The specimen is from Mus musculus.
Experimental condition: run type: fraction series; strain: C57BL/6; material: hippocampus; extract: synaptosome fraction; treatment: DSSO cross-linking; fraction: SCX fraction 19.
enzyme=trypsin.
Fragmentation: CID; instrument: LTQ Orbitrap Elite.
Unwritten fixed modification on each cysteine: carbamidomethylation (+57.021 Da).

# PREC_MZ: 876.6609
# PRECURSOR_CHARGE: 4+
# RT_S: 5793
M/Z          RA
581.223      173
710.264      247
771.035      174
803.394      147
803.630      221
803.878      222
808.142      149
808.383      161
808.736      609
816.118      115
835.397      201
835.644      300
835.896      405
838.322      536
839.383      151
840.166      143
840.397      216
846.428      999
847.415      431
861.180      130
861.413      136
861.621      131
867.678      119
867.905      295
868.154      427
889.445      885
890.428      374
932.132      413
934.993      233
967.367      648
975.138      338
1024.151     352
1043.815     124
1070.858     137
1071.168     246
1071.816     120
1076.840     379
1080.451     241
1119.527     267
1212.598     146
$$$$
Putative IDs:
  LIHEDGIIRPYDRQESEGSDLLEQEM(ox)GTQE [0.90]
PTMs: oxidation on M26
Elemental formula: C146H231N41O57S
Theoretical neutral mass: 3502.6158 Da
Error: -0.4 ppm
Explained intensity: 55%
Bonds covered: 9 of 29
Source protein: Isoform 2 of Intermembrane lipid transfer protein VPS13C (Vps13c, Q8BX70-2)
Position in protein: 3594-3623
Protein's organism: Mus musculus
Neutral mass: 3502.614 Da
Order not shown by the fragments: L1-D20, G27-T28
Peak assignments:
y5 581.223
y6 710.264
y7 838.322
y8 967.367
y9 1080.451
b20(3+) 771.035
b21(2+) 1212.598
b21(3+) 808.736
b22(3+) 846.428
b23(3+) 889.445
b24(3+) 932.132
b25(3+) 975.138
b26(3+) 1024.151
b28(3+) 1076.840
b29(3+) 1119.527